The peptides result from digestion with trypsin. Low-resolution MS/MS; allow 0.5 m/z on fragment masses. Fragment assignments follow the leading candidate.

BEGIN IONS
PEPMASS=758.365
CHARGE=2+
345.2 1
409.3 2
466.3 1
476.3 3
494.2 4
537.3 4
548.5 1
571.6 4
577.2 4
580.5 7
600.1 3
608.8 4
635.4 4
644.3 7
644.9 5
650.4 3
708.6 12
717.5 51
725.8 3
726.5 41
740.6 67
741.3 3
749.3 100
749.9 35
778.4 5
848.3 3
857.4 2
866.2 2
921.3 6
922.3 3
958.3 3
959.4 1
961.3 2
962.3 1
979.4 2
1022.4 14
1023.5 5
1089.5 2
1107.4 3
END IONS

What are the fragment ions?
409.3  y3
476.3  b5-H2O
494.2  b5
537.3  y4
577.2  b6-H2O
580.5  y9²⁺
608.8  y10²⁺
644.3  y11²⁺
650.4  y5
749.3  p-H2O²⁺
778.4  y6
848.3  b8-H2O
921.3  y7
922.3  y7 13C
961.3  b9-H2O
979.4  b9
1022.4  y8
1023.5  y8 13C
1089.5  b10-H2O
1107.4  b10

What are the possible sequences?
EVAGHTE[+14.0157]QLQM[+15.9949]SR 90%